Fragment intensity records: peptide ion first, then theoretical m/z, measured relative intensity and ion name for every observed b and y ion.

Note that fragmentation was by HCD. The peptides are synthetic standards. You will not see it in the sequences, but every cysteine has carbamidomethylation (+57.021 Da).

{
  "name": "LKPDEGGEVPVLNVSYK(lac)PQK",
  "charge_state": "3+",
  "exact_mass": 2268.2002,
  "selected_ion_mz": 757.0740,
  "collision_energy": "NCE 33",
  "peak_list": [[147.113, 6, "y1+"], [242.186, 9, "b2+"], [275.171, 4, "y2+"], [339.239, 1, "b3+"], [372.224, 100, "y3+"], [413.701, 1, "b8++"], [463.235, 1, "b9++"], [511.761, 8, "b10++"], [561.295, 3, "b11++"], [572.340, 21, "y4+"], [583.309, 1, "b5+"], [617.838, 1, "b12++"], [672.880, 3, "y11++"], [674.859, 2, "b13++"], [697.352, 1, "b7+"], [735.404, 16, "y5+"], [822.436, 67, "y6+"], [826.394, 19, "b8+"], [921.504, 18, "y7+"], [925.463, 50, "b9+"], [1022.515, 4, "b10+"], [1035.547, 32, "y8+"], [1121.584, 29, "b11+"], [1148.631, 17, "y9+"], [1234.668, 5, "b12+"], [1247.699, 2, "y10+"], [1344.752, 7, "y11+"], [1348.711, 5, "b13+"]]
}

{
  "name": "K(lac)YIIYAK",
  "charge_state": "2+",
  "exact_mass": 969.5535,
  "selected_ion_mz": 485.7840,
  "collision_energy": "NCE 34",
  "peak_list": [[147.113, 76, "y1+"], [218.150, 60, "y2+"], [364.187, 55, "b2+"], [381.213, 100, "y3+"], [477.271, 56, "b3+"], [494.297, 50, "y4+"], [590.355, 8, "b4+"], [607.381, 75, "y5+"], [753.418, 4, "b5+"], [770.445, 46, "y6+"]]
}

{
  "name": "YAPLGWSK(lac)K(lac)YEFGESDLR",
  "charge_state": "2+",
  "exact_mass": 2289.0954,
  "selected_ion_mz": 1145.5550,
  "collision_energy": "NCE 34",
  "peak_list": [[175.119, 60, "y1+"], [235.108, 19, "b2+"], [288.203, 100, "y2+"], [332.160, 10, "b3+"], [490.262, 16, "y4+"], [676.326, 30, "y6+"], [823.394, 41, "y7+"], [952.437, 19, "y8+"], [975.493, 15, "b8+"], [1115.500, 51, "y9+"], [1315.616, 39, "y10+"], [1515.733, 14, "y11+"], [1602.765, 29, "y12+"]]
}

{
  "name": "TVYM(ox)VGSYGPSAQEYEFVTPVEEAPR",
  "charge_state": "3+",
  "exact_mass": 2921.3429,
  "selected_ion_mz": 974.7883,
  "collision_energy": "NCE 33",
  "peak_list": [[175.119, 16, "y1+"], [201.123, 8, "b2+"], [272.172, 53, "y2+"], [343.209, 100, "y3+"], [364.187, 17, "b3+"], [974.429, 17, "b9+"], [1158.514, 8, "b11+"]]
}

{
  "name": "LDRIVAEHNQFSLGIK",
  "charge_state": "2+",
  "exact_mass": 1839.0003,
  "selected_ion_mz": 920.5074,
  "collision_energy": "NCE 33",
  "peak_list": [[147.113, 83, "y1+"], [229.118, 25, "b2+"], [260.197, 9, "y2+"], [317.218, 100, "y3+"], [430.302, 15, "y4+"], [517.334, 25, "y5+"], [522.285, 75, "y9++"], [662.344, 12, "b11++"], [705.860, 16, "b12++"], [1323.680, 25, "b11+"], [1410.712, 49, "b12+"], [1523.797, 64, "b13+"], [1693.902, 17, "b15+"]]
}

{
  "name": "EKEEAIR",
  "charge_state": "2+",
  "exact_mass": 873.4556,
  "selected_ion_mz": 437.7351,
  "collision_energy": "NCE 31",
  "peak_list": [[175.119, 31, "y1+"], [258.145, 7, "b2+"], [288.203, 8, "y2+"], [350.679, 1, "b6++"], [359.240, 22, "y3+"], [387.187, 3, "b3+"], [488.283, 52, "y4+"], [516.230, 4, "b4+"], [587.267, 3, "b5+"], [617.325, 100, "y5+"], [700.351, 1, "b6+"]]
}

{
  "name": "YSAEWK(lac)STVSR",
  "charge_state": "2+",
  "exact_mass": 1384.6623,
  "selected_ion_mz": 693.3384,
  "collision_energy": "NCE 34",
  "peak_list": [[175.119, 23, "y1+"], [251.103, 22, "b2+"], [262.151, 18, "y2+"], [322.140, 7, "b3+"], [361.219, 9, "y3+"], [375.211, 3, "y6++"], [451.182, 8, "b4+"], [462.267, 17, "y4+"], [468.251, 16, "y7++"], [549.299, 88, "y5+"], [637.262, 3, "b5+"], [749.415, 83, "y6+"], [837.378, 3, "b6+"], [935.495, 100, "y7+"], [1064.537, 49, "y8+"], [1135.574, 51, "y9+"], [1222.606, 33, "y10+"]]
}